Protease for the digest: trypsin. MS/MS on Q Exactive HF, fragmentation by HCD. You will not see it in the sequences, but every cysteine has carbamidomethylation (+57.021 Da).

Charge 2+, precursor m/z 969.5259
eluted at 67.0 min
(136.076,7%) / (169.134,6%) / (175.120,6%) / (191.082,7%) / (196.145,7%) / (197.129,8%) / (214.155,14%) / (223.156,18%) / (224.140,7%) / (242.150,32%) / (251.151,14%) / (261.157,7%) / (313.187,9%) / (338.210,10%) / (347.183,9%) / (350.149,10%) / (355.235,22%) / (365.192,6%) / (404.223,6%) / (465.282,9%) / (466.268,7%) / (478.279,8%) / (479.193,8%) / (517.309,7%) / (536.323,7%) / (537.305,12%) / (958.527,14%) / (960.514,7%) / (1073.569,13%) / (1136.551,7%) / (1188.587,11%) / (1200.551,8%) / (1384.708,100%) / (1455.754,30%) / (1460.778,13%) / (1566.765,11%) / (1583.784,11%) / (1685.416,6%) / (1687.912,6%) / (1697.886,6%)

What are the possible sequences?
QLLQAPVDDAQEILQTR (prob. 90%)

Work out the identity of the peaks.
y1 (175.120) | y3 (404.223) | y4 (517.309) | y8 (958.527) | y9 (1073.569) | y10 (1188.587) | y12 (1384.708) | y13 (1455.754) | y14 (1583.784) | b2 (242.150) | b3 (355.235) | y14-NH3 (1566.765) | b2-H2O (224.140) | b3-NH3 (338.210) | b4-H2O (465.282) | b4-NH3 (466.268) | b5-H2O (536.323) | b5-NH3 (537.305) | a2 (214.155) | p-H2O++ (960.514) | PV-CO internal (169.134) | PV internal (197.129) | LQA internal (313.187)

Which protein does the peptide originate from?
Protein transport protein SEC23 (Sec23, A0A0B4K5Z8), residues 691 to 707.

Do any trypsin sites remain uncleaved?
Missed sites: 0.

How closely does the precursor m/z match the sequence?
That is an error of +8.0 ppm, since the calculated m/z is 969.5182.

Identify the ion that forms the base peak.
The ion at m/z 1384.708 is y12, corresponding to the last 12 residues (PVDDAQEILQTR), charge 1+.